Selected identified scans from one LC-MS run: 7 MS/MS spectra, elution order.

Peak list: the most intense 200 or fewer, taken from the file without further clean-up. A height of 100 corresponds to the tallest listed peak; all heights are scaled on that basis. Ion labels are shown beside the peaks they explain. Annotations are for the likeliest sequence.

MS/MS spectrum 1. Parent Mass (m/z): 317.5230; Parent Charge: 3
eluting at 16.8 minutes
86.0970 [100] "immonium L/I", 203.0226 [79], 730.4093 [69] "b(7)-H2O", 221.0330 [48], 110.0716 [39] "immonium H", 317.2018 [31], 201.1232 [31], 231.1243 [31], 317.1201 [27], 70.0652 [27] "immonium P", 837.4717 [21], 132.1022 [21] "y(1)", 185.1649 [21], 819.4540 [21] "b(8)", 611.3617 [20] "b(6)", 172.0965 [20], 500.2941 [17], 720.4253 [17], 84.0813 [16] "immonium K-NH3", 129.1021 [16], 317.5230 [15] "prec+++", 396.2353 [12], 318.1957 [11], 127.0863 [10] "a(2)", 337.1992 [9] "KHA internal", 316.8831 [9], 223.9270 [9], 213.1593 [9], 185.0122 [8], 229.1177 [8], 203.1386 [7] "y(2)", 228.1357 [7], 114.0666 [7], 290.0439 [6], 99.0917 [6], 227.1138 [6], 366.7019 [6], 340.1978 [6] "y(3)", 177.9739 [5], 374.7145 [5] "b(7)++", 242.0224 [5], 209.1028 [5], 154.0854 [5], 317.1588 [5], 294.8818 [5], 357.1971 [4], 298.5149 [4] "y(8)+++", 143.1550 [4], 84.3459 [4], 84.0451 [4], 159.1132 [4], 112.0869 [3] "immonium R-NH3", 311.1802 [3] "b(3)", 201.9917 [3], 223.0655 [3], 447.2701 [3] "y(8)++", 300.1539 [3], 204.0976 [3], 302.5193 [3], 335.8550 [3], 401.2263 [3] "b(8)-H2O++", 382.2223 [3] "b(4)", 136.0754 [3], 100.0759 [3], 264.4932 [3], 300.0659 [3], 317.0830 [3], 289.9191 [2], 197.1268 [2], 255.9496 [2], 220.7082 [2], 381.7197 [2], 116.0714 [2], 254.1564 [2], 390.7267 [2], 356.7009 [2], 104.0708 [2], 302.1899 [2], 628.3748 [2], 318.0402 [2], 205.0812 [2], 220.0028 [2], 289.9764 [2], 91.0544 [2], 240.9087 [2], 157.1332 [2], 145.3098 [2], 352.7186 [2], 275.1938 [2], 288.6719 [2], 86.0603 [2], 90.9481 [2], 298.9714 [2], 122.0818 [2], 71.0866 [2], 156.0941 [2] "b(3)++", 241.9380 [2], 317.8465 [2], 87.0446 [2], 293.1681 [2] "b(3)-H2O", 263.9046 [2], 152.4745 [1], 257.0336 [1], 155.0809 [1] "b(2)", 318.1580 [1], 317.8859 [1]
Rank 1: GPRATKHAL
Probability: 0.99
Modifications: none; Chemical formula: C41H71N15O11; Intensity explained: 39%; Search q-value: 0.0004; Species: Homo sapiens

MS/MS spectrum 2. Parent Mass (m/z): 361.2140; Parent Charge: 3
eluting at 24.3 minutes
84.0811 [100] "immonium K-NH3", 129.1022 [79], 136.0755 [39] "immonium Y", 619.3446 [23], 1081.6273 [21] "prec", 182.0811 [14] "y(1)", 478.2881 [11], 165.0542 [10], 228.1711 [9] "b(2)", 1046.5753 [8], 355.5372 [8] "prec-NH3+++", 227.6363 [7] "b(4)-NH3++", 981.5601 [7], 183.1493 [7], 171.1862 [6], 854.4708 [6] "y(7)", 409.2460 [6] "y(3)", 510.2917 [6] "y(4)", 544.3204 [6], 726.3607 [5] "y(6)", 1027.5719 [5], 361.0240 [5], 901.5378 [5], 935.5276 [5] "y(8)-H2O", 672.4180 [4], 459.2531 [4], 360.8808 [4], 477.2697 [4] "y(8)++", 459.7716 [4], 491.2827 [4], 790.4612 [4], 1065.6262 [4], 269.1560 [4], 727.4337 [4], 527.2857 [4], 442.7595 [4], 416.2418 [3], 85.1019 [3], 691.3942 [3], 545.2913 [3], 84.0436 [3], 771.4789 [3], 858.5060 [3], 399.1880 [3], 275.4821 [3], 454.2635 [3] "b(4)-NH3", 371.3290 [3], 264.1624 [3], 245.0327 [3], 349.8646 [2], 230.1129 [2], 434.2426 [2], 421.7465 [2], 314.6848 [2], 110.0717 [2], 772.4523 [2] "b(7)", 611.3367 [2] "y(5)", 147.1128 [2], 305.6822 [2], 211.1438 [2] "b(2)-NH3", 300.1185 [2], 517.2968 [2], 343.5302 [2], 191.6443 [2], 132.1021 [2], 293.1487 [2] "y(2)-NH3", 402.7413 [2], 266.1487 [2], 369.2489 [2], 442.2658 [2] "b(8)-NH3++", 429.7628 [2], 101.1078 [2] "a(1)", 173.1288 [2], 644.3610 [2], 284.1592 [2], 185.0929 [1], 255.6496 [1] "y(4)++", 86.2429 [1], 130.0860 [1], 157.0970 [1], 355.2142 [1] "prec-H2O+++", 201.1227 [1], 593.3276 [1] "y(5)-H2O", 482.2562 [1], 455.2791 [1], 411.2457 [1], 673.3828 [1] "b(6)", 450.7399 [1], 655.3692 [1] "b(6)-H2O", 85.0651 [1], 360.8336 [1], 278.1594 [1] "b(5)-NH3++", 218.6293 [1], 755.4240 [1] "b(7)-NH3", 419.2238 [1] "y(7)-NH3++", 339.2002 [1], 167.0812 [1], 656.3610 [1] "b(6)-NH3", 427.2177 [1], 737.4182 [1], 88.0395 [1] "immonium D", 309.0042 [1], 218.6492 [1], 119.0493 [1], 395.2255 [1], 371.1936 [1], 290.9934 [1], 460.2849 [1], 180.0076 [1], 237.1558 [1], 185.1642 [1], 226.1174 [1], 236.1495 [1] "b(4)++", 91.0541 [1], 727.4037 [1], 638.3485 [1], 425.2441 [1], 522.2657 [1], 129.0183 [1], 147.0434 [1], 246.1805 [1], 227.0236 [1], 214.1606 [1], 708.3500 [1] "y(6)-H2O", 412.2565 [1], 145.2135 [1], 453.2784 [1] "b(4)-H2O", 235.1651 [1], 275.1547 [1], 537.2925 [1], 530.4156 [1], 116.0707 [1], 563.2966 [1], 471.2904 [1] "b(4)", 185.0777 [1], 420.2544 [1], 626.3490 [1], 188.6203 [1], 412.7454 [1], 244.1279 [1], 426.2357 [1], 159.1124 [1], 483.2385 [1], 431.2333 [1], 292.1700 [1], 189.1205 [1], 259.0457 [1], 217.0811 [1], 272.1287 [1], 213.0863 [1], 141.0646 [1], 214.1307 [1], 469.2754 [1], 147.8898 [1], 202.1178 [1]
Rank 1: KVKDTTVKY
Probability: 0.99
Modifications: none; Chemical formula: C49H84N12O15; Intensity explained: 43%; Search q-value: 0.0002; Species: Homo sapiens

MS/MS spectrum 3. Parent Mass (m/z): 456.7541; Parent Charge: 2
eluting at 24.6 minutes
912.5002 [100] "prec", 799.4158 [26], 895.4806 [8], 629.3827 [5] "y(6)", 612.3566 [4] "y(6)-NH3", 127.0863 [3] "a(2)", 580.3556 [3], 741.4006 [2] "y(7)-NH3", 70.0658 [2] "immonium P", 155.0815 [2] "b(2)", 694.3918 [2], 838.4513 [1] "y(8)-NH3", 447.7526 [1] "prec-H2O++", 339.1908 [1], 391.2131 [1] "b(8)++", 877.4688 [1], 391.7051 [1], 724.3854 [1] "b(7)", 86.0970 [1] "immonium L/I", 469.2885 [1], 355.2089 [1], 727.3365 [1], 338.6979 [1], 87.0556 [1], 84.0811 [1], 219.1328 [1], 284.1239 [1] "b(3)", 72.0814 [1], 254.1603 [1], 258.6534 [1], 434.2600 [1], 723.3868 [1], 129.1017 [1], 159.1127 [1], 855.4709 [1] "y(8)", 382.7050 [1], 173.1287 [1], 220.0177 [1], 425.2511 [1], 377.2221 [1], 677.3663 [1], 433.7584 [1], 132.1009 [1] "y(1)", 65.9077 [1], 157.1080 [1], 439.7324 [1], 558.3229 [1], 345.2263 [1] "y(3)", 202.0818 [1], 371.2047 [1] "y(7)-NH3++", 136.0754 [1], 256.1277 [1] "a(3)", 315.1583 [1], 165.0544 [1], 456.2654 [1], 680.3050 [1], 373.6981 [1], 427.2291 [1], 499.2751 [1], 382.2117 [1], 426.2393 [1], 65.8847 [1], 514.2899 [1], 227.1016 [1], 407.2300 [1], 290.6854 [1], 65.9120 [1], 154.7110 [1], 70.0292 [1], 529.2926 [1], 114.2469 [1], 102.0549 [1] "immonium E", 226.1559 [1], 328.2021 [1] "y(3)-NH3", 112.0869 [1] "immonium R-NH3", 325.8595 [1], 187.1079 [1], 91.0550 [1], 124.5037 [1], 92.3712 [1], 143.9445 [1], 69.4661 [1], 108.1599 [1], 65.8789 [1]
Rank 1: GPEGARRGL
Probability: 0.90
Modifications: none; Chemical formula: C37H65N15O12; Intensity explained: 67%; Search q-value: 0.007; Species: Homo sapiens

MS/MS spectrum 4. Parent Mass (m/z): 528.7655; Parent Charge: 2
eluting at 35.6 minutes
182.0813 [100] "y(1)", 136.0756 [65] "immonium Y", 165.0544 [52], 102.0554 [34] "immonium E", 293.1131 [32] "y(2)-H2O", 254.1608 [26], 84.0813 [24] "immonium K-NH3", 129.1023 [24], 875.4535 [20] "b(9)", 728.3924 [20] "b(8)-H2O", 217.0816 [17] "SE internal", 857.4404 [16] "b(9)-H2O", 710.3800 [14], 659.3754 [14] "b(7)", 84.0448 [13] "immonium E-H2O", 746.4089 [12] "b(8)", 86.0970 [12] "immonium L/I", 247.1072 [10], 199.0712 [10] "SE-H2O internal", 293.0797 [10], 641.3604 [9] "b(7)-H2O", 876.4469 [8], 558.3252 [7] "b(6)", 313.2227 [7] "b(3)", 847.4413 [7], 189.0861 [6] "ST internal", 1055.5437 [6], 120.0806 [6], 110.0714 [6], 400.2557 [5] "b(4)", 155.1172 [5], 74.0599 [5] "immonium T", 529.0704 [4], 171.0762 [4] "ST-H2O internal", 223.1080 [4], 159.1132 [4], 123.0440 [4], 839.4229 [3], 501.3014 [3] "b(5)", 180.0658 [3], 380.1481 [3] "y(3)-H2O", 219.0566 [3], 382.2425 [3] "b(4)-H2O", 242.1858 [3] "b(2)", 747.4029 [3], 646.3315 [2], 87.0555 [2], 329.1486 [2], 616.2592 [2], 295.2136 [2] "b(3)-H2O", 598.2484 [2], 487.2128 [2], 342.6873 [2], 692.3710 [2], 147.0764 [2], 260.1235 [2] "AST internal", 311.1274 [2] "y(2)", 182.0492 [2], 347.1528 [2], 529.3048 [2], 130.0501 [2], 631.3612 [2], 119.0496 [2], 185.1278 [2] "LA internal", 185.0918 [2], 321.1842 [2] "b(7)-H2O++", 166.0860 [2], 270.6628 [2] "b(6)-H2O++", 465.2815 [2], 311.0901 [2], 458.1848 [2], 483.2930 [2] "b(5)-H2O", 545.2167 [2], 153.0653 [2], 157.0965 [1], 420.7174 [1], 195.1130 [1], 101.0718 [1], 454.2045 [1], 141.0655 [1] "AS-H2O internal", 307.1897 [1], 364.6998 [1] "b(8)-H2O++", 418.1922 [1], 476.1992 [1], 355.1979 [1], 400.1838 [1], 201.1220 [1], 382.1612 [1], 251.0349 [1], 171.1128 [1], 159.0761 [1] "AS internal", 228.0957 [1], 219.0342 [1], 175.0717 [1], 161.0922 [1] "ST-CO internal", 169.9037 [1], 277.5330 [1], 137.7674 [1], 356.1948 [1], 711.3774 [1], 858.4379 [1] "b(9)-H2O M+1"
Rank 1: KLASTGTSEY
Probability: 0.99
Modifications: none; Chemical formula: C45H73N11O18; Intensity explained: 63%; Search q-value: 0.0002; Species: Homo sapiens

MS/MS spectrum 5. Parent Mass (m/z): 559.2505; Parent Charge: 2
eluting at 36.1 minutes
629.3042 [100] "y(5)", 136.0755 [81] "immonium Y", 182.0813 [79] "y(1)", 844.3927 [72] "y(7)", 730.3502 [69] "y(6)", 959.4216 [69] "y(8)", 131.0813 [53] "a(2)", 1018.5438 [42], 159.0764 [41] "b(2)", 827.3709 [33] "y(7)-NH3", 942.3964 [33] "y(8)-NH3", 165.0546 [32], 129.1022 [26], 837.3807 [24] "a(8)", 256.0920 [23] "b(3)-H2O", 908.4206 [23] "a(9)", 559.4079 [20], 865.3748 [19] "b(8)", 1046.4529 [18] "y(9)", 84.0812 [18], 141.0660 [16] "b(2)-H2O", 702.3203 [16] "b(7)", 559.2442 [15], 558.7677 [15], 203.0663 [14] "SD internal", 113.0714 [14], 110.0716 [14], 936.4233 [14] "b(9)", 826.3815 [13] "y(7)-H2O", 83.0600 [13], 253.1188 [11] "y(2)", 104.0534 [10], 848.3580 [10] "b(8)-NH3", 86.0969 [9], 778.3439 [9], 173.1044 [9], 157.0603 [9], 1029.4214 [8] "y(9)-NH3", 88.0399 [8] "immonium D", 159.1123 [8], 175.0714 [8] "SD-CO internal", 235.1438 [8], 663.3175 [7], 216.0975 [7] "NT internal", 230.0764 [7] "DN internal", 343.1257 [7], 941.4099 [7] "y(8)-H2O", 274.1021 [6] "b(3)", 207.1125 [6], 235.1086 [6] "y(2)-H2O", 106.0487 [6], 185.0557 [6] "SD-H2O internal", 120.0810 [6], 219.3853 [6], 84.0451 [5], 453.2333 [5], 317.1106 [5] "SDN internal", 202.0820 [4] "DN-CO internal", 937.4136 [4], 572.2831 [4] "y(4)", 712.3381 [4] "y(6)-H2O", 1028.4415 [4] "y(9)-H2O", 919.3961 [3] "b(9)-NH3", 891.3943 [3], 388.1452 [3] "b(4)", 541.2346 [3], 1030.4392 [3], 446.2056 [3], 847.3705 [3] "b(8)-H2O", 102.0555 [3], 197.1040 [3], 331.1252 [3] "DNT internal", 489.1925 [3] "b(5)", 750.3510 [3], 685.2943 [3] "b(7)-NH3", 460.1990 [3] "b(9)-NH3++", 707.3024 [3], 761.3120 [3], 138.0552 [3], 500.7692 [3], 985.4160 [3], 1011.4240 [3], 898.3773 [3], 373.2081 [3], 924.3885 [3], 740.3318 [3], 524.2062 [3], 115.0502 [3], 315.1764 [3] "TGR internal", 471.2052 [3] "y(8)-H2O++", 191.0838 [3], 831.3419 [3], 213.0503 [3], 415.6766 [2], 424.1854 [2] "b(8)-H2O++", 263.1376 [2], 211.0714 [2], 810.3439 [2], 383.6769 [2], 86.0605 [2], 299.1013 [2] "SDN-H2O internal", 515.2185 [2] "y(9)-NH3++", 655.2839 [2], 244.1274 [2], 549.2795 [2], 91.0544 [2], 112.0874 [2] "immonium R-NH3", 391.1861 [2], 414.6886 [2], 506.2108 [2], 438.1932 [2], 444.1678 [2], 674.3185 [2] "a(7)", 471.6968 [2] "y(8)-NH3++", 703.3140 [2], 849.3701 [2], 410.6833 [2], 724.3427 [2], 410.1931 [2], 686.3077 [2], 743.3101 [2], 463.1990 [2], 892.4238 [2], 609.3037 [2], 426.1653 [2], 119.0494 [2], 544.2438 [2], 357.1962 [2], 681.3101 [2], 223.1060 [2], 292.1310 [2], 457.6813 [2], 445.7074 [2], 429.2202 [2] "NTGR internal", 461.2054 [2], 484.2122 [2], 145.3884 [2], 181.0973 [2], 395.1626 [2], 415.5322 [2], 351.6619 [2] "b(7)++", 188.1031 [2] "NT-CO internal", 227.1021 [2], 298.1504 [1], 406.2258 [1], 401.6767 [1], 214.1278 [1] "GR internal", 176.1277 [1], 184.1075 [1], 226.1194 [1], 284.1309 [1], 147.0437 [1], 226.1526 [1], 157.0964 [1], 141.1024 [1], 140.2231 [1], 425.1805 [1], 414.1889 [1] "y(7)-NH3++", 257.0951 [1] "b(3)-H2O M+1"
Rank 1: ASDNTGRYAY
Probability: 0.99
Modifications: none; Chemical formula: C47H68N14O18; Intensity explained: 67%; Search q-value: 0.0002; Species: Homo sapiens

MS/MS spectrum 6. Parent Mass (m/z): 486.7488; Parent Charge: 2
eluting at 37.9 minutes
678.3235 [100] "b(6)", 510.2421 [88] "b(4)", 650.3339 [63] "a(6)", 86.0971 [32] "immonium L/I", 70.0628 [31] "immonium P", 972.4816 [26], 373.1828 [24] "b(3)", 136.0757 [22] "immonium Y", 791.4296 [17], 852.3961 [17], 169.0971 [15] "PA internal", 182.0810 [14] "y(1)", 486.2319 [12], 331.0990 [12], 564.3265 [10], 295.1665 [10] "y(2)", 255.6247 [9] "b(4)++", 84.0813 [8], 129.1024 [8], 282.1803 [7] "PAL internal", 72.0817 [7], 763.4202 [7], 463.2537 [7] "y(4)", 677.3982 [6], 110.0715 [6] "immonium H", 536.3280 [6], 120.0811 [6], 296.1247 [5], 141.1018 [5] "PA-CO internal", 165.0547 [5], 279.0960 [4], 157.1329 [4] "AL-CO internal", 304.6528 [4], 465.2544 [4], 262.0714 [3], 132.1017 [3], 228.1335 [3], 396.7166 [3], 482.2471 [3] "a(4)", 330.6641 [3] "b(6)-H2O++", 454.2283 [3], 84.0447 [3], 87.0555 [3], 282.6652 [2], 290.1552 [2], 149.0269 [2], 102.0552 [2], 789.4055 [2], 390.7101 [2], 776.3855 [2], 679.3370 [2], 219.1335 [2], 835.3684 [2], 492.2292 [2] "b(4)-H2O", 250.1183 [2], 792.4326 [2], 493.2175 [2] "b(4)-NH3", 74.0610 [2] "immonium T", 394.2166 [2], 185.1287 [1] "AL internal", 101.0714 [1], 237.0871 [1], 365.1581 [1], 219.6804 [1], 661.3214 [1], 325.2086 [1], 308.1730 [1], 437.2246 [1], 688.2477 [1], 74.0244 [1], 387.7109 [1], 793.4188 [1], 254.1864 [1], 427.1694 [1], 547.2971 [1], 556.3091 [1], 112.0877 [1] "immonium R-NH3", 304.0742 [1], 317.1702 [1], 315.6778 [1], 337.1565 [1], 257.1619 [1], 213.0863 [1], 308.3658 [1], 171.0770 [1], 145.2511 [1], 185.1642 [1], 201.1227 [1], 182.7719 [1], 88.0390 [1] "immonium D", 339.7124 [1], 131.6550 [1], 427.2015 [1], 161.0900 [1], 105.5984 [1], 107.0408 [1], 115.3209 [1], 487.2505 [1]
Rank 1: RTDHPALY
Probability: 0.95
Modifications: none; Chemical formula: C43H65N13O13; Intensity explained: 65%; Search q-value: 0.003; Species: Homo sapiens

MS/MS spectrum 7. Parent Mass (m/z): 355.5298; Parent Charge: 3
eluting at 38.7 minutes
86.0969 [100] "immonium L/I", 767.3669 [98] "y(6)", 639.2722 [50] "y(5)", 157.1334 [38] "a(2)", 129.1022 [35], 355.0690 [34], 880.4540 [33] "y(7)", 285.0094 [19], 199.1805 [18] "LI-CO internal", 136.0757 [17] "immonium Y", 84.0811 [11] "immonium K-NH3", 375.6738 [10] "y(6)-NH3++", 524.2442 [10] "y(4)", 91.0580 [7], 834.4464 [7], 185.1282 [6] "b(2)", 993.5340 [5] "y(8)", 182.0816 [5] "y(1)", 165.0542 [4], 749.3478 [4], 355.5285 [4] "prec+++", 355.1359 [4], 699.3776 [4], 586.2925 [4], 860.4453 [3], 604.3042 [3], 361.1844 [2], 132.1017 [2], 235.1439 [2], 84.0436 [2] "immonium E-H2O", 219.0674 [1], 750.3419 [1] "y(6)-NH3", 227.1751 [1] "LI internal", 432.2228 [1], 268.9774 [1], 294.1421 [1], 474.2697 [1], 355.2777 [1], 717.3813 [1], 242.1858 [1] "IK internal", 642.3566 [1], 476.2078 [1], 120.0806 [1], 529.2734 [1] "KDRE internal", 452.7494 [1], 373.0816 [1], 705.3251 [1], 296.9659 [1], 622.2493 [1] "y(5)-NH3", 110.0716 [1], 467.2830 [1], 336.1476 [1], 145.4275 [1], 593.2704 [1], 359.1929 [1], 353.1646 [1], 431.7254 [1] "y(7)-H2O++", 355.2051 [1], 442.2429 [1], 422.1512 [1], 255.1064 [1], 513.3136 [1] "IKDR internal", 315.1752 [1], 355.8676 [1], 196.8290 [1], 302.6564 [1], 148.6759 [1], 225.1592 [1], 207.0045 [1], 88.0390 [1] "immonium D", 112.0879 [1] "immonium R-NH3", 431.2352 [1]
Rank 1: ALIKDREGY
Probability: 0.99
Modifications: none; Chemical formula: C47H77N13O15; Intensity explained: 72%; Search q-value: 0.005; Species: Homo sapiens

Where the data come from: Species: Homo sapiens. There was no protease digestion in this experiment. The spectra were recorded on orbitrap.